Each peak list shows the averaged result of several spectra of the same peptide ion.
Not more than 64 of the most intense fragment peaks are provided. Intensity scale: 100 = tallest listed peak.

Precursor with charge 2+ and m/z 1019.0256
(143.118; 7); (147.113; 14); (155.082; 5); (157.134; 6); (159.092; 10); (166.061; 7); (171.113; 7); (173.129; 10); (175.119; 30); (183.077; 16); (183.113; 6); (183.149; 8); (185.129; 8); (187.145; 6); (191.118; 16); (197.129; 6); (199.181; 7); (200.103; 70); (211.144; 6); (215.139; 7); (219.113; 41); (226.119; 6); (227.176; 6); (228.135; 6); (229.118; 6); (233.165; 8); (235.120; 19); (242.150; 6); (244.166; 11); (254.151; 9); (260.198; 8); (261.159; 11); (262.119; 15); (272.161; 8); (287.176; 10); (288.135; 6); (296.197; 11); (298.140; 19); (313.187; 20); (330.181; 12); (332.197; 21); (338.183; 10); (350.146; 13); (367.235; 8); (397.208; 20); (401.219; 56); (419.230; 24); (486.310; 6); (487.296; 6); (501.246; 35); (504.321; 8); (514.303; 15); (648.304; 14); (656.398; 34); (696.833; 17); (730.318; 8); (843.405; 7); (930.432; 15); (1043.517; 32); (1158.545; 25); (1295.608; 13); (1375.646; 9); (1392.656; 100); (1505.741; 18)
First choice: FALSILPHDLSINDYYR (prob. 0.99)
Intensity explained: 60%; Cleavages seen: 14 of 16; Species: Escherichia coli
Peak identities:
(143.118; 7) [unknown]; (147.113; 14) [unknown]; (155.082; 5) [unknown]; (157.134; 6) [internal-AL-CO]; (159.092; 10) [unknown]; (166.061; 7) [unknown]; (171.113; 7) [unknown]; (173.129; 10) [unknown]; (175.119; 30) [y1]; (183.077; 16) [unknown]; (183.113; 6) [unknown]; (183.149; 8) [internal-LP-CO]; (185.129; 8) [internal-AL]; (187.145; 6) [unknown]; (191.118; 16) [a2]; (197.129; 6) [unknown]; (199.181; 7) [internal-IL-CO]; (200.103; 70) [unknown]; (211.144; 6) [internal-LP]; (215.139; 7) [unknown]; (219.113; 41) [b2]; (226.119; 6) [unknown]; (227.176; 6) [internal-IL]; (228.135; 6) [internal-IN]; (229.118; 6) [internal-DL]; (233.165; 8) [unknown]; (235.120; 19) [internal-PH]; (242.150; 6) [unknown]; (244.166; 11) [unknown]; (254.151; 9) [internal-ALS-H2O]; (260.198; 8) [unknown]; (261.159; 11) [unknown]; (262.119; 15) [unknown]; (272.161; 8) [internal-ALS]; (287.176; 10) [unknown]; (288.135; 6) [unknown]; (296.197; 11) [unknown]; (298.140; 19) [unknown]; (313.187; 20) [unknown]; (330.181; 12) [unknown]; (332.197; 21) [b3]; (338.183; 10) [y2]; (350.146; 13) [internal-PHD]; (367.235; 8) [unknown]; (397.208; 20) [unknown]; (401.219; 56) [b4-H2O]; (419.230; 24) [b4]; (486.310; 6) [unknown]; (487.296; 6) [unknown]; (501.246; 35) [y3]; (504.321; 8) [unknown]; (514.303; 15) [b5-H2O]; (648.304; 14) [y10++]; (656.398; 34) [unknown]; (696.833; 17) [y11++]; (730.318; 8) [y5]; (843.405; 7) [y6]; (930.432; 15) [y7]; (1043.517; 32) [y8]; (1158.545; 25) [y9]; (1295.608; 13) [y10]; (1375.646; 9) [unknown]; (1392.656; 100) [y11]; (1505.741; 18) [y12]

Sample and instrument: Sample origin: Escherichia coli. Frag. method: HCD.